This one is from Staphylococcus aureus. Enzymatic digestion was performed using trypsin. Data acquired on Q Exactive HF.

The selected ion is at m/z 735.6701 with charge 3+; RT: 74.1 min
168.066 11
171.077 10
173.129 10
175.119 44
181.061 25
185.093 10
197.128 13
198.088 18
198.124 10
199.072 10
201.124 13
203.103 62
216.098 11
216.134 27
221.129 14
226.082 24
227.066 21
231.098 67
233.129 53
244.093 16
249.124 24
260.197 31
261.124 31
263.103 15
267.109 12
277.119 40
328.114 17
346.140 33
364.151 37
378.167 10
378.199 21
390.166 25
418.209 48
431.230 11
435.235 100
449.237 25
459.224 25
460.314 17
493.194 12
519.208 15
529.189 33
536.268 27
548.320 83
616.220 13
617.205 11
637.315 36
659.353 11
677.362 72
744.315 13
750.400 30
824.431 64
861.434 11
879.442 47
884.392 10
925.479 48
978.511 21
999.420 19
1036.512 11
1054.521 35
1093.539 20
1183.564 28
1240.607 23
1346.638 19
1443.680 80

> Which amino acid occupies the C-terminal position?
The residue is arginine (R).

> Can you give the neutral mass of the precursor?
The m/z less the proton mass (1.00728), all multiplied by 3, is 2203.988 Da.

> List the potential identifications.
QDTSDSKPYEETFEIPYR
Estimated confidence: firm

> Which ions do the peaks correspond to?
175.119 (y1), 198.124 (internal SK-H2O), 216.098 (a2), 216.134 (internal SK), 221.129 (internal TF-CO), 226.082 (b2-H2O), 227.066 (b2-NH3), 233.129 (internal PY-CO), 244.093 (b2), 249.124 (internal TF), 261.124 (internal PY), 277.119 (internal FE), 328.114 (b3-NH3), 390.166 (internal PYE), 418.209 (y3-NH3), 435.235 (y3), 519.208 (internal PYEE), 529.189 (b5-H2O), 548.320 (y4), 616.220 (b6-H2O), 617.205 (b6-NH3), 659.353 (y5-H2O), 677.362 (y5), 744.315 (b7-H2O), 824.431 (y6), 925.479 (y7), 1036.512 (y8-H2O), 1054.521 (y8), 1183.564 (y9), 1346.638 (y10), 1443.680 (y11)
Likely interfering peptide: TEFDVELTSAGSSK (2+), giving 231.098 (b2), 378.167 (b3), 378.199 (y4), 449.237 (y5), 493.194 (b4), 536.268 (y6), 637.315 (y7), 750.400 (y8), 879.442 (y9), 978.511 (y10), 1093.539 (y11), 1240.607 (y12)